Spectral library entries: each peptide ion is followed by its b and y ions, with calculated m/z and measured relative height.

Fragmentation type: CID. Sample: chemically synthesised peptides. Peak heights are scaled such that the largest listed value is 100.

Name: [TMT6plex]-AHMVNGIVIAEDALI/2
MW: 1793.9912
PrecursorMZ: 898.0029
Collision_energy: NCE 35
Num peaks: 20
316.2231 1 y3
438.2662 1 b2
476.7654 5 b7^2
526.2996 14 b8^2
569.3067 2 b3
582.8417 14 b9^2
618.3602 6 b10^2
668.3751 5 b4
682.8815 11 b11^2
740.3950 62 b12^2
744.4138 2 y7
775.9136 100 b13^2
782.4181 4 b5
832.4556 31 b14^2
839.4395 2 b6
843.4822 2 y8
952.5236 7 b7
1051.5920 10 b8
1164.6760 10 b9
1235.7131 3 b10

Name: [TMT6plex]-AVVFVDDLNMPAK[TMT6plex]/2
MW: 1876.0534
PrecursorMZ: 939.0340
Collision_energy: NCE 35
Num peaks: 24
301.2073 17 b1
376.2757 23 y1
400.2757 43 b2
447.3128 2 y2
499.3441 51 b3
544.3656 100 y3
646.4125 49 b4
675.4061 35 y4
745.4810 43 b5
789.4490 28 y5
860.5079 74 b6
902.5331 76 y6
975.5349 73 b7
1017.5601 60 y7
1088.6189 26 b8
1132.5870 49 y8
1202.6619 52 b9
1231.6554 34 y9
1333.7024 70 b10
1378.7238 59 y10
1430.7551 1 b11
1477.7922 37 y11
1501.7922 11 b12
1576.8606 14 y12

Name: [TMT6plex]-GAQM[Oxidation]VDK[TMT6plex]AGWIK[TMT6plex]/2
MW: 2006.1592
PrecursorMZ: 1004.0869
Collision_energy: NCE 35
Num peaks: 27
358.2288 2 b2
376.2757 22 y1
486.2874 9 b3
489.3598 13 y2
580.8814 42 y6^2
633.3228 4 b4
638.3602 4 b8^2
666.8709 2 b9^2
675.4391 7 y3
687.9291 1 y8^2
732.3912 24 b5
759.9106 11 b10^2
761.4468 4 y9^2
803.4977 15 y5
816.4526 9 b11^2
825.4761 2 y10^2
847.4181 55 b6
860.9946 2 y11^2
1160.7556 100 y6
1204.6760 6 b7
1275.7131 23 b8
1332.7346 3 b9
1374.8510 7 y8
1518.8140 7 b10
1521.8864 2 y9
1631.8979 10 b11
1649.9449 2 y10

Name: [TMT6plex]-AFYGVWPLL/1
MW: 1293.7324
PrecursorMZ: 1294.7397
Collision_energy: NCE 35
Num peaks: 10
448.2757 5 b2
528.3181 1 y4
611.3391 9 b3
668.3605 23 b4
767.4290 68 b5
847.4713 2 y7
953.5082 100 b6
994.5397 2 y8
1050.5610 7 b7
1163.6451 35 b8

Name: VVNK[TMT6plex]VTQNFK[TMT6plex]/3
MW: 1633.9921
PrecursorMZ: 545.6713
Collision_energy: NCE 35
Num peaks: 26
199.1441 7 b2
262.1757 2 y2^2
313.1870 9 b3
319.1972 3 y3^2
335.7261 37 b4^2
376.2757 100 y1
383.2265 11 y4^2
385.2603 35 b5^2
433.7503 46 y5^2
435.7841 37 b6^2
483.2845 10 y6^2
499.8134 43 b7^2
523.3442 80 y2
556.8349 11 b8^2
630.3691 32 b9^2
637.3871 70 y3
661.9135 7 y7^2
670.4449 18 b4
718.9349 28 y8^2
765.4457 51 y4
768.4691 3 y9^2
769.5134 29 b5
866.4933 49 y5
870.5610 12 b6
965.5618 4 y6
998.6196 2 b7

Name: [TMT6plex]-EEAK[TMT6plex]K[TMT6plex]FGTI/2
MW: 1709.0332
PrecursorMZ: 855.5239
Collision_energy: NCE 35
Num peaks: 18
359.2128 18 b1
458.7788 5 b4^2
488.2554 30 b2
559.2925 10 b3
576.3813 8 y6^2
611.8998 50 y7^2
637.4078 91 b5^2
676.4211 57 y8^2
710.9420 81 b6^2
739.4527 60 b7^2
789.9766 100 b8^2
794.4974 31 y5
916.5504 26 b4
1151.7552 16 y6
1222.7924 35 y7
1273.8083 2 b5
1351.8350 22 y8
1420.8767 1 b6